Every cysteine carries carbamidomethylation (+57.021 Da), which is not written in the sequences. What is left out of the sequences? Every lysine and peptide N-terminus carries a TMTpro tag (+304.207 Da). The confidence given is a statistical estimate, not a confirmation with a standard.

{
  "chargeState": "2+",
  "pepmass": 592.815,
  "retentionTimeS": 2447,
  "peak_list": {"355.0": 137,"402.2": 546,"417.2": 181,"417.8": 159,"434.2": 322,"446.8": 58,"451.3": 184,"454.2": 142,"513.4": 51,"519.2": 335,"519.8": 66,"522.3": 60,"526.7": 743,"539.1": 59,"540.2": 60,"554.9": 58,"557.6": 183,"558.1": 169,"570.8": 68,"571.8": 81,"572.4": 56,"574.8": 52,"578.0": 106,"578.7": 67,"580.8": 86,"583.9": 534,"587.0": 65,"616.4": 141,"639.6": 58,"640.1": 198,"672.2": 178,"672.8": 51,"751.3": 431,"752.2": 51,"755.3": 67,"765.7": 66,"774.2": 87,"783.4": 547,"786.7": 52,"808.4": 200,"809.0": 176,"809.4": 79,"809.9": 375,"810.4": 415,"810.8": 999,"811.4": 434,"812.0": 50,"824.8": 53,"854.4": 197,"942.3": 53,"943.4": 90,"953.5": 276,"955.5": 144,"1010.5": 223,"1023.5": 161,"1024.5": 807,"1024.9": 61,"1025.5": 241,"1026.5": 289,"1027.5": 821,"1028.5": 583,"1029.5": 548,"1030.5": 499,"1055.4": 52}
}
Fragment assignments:
| m/z | ion |
|---|---|
| 402.2 | y4 |
| 751.3 | y7 +YGE |
| 434.2 | b1 +E |
| 783.4 | b4 +YGE |
| 854.4 | b5 +A |
| 953.5 | b6 +V |
| 1010.5 | b7 +G |
| 513.4 | y5-H2O |
| 583.9 | precursor-H2O²⁺ |
| 752.2 | y7 iso1 |
Candidates:
1. EYGEAVGR (0.99)
Mods: only the fixed ones | Chemical formula: C45[13C]7H82N12[15N]2O17 | Share of listed intensity explained: 22% | Bond coverage: 5 of 7 | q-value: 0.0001 | From protein: Glycogen debranching enzyme (KY5_2555c, A0A291Q7W4) | Taxon: Streptomyces formicae

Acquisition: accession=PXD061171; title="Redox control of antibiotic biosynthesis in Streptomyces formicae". The specimen is from Streptomyces formicae. Recorded for this sample: material: whole-cell biomass; medium: SFM agar; time: 5 days growth. Digestion protease: trypsin. Fragmentation was carried out by CID, with Orbitrap Eclipse as the instrument. Fragments were measured at unit resolution, so match them within 0.5 m/z.